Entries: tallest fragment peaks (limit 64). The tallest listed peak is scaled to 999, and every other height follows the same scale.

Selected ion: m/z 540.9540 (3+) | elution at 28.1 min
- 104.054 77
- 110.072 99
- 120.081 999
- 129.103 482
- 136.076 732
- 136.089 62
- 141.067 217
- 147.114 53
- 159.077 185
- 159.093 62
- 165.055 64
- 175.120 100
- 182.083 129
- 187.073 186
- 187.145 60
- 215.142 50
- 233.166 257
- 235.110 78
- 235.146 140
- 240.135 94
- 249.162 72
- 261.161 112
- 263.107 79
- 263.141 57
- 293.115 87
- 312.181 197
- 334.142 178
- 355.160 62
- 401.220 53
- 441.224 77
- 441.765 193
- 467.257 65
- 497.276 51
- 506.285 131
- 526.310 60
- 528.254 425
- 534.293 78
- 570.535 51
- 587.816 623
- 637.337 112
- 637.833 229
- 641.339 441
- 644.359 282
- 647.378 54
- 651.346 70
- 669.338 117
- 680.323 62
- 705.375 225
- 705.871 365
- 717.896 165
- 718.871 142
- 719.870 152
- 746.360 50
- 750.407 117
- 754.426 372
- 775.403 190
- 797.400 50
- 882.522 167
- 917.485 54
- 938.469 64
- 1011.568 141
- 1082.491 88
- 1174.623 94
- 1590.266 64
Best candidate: ADFIYEKLISEHR 0.99
PTMs: none; Elemental formula: C74H113N19O22; Calculated monoisotopic mass: 1619.8308 Da; Bonds covered: 12 of 12; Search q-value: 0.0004; Protein match: Serine/threonine protein kinase (SAMN02745219_01084, A0A1M6E0S9); Position in protein: 990-1002; Neutral mass: 1619.840 Da; Order taken from the database: none
Ions assigned: 110.072 is immonium H, 120.081 is immonium F, 136.076 is immonium Y, 159.077 is a2, 175.120 is y1, 187.073 is b2, 233.166 is internal FI-CO, 235.110 is internal DF-CO, 261.161 is internal FI, 263.107 is internal DF, 293.115 is internal YE, 312.181 is y2, 334.142 is b3, 441.224 is y3, 441.765 is y7 2+, 497.276 is y8-H2O 2+, 506.285 is y8 2+, 528.254 is y4, 534.293 is internal IYEK, 587.816 is y9 2+, 641.339 is y5, 644.359 is y10 2+, 717.896 is y11 2+, 754.426 is y6, 775.403 is y12 2+, 882.522 is y7, 1011.568 is y8, 1174.623 is y9

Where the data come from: organism=Desulfofundulus sp. TPOSR. Sample details: strain: TPOSR (DSM 110707); genome: GCF_011393055.1; material: cells; treatment: methanol (20 mM) as electron donor; time: mid-exponential phase. The protease used was trypsin. How were the spectra acquired? On Orbitrap Exploris 480, using HCD.